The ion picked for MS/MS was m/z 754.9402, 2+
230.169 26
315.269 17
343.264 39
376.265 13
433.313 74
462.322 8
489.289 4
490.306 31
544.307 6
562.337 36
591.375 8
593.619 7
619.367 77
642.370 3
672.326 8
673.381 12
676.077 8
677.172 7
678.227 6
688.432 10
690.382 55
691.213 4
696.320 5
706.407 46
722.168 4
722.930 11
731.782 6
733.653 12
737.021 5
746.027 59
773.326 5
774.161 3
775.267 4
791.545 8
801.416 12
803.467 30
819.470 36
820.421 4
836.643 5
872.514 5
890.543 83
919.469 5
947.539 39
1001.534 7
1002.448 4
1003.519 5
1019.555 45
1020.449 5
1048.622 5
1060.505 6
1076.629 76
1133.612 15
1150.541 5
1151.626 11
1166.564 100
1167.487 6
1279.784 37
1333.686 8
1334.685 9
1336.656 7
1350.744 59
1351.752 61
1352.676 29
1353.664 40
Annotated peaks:
376.265 y1+ +K(+229.16)
433.313 y2+ +G
562.337 y3+ +E
690.382 y4+ +Q
803.467 y5+ +I
890.543 y6+ +S
1019.555 y7+ +E
343.264 b1+ +(+229.16)-L
490.306 b2+ +F
619.367 b3+ +E
706.407 b4+ +S
819.470 b5+ +I
947.539 b6+ +Q
1133.612 b8+ +EG
673.381 y4-NH3+
872.514 y6-H2O+
1001.534 y7-H2O+
315.269 a1+
462.322 a2+
591.375 a3+
230.169 intact tag
Assignment: (+229.16)-LFESIQEGK(+229.16)
ID confidence: secure, 99%
Molecular formula: C63[13C]8H115N13[15N]2O20; Calculated mass: 1507.8652 Da; Mass error: +0.4 ppm; Bonds covered: 8 of 8; Observed mass: 1507.866 Da; Order taken from the database: none

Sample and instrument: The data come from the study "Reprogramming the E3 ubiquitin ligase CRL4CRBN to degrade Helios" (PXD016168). Origin (species): Homo sapiens. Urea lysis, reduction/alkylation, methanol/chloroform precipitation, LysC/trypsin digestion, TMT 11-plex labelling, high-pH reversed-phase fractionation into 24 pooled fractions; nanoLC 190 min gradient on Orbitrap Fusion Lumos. Recorded for this sample: run type: fraction series; strain: Jurkat; material: cells; health: T-cell acute lymphoblastic leukemia cell line; time: 4 hours; tmt channels: vehicle (DMSO) x3, ALV1 1 µM, ALV2 1 µM; fraction: 3. The peptides result from digestion with trypsin. Fragmentation: CID; instrument: Orbitrap Fusion Lumos.